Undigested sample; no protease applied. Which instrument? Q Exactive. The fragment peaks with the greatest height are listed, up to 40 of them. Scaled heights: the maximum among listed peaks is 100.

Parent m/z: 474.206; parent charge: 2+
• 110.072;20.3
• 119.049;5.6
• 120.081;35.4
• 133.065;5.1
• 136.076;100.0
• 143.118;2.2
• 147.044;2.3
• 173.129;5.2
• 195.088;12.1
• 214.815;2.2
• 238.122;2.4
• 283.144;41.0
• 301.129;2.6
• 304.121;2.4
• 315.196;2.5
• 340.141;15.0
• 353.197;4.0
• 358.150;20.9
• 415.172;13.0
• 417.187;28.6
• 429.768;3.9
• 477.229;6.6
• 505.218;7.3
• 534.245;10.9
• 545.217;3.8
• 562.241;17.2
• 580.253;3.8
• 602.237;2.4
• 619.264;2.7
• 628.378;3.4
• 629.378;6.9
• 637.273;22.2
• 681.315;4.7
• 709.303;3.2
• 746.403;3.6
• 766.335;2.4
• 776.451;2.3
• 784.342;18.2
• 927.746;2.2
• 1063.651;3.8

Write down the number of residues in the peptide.
The peptide is 8 residues long.

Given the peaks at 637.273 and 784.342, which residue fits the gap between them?
The gap amounts to 147.069; the matching residue is phenylalanine (F) at residue mass 147.068.

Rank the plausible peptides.
YFGYHGFG
Conf.: firm

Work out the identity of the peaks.
110.07 Imm-H | 120.08 Imm-F | 136.08 Imm-Y | 195.09 int(HG) | 283.14 a2 | 301.13 int(YH) | 358.15 int(GYH) | 415.17 int(GYHG) | 417.19 y4 | 505.22 int(FGYH) | 580.25 y5 | 637.27 y6 | 784.34 y7